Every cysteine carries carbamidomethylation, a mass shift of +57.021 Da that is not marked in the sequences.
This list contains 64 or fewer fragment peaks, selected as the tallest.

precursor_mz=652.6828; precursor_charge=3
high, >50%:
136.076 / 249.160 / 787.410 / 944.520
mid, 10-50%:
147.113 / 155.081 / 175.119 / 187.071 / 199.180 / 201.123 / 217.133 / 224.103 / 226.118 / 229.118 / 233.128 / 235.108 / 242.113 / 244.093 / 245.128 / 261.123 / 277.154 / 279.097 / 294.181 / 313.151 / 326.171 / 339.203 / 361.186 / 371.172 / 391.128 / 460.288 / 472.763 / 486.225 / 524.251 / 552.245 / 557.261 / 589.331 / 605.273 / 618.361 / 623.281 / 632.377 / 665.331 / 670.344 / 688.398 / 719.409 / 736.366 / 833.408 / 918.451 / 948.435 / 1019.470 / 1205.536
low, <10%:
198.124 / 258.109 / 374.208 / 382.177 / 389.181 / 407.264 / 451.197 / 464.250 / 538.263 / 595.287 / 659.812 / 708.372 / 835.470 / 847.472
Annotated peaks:
136.076 → Y immonium
944.520 → y8
249.160 → a2
472.763 → y8²⁺
632.377 → y5
719.409 → y6
313.151 → internal PQS
623.281 → internal PGSFYA
277.154 → b2
147.113 → y1
242.113 → internal PGS
339.203 → internal LPQ
294.181 → y2
552.245 → internal PGSFY
224.103 → internal PGS-H2O
665.331 → b6
407.264 → y3
847.472 → y7
389.181 → internal PGSF
374.208 → b3
464.250 → y8-NH3²⁺
382.177 → internal FYA
538.263 → internal PQSPQ
Candidate peptides: {"IYPGSFYALPQSPQLFK": "confident, 99%"}
PTMs: none; Precursor error: +3.7 ppm; Share of listed intensity explained: 45%; Bond coverage: 10 of 16; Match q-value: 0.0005

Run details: The proteins had been digested by trypsin. Instrument used: Q Exactive. Fragmentation used: HCD.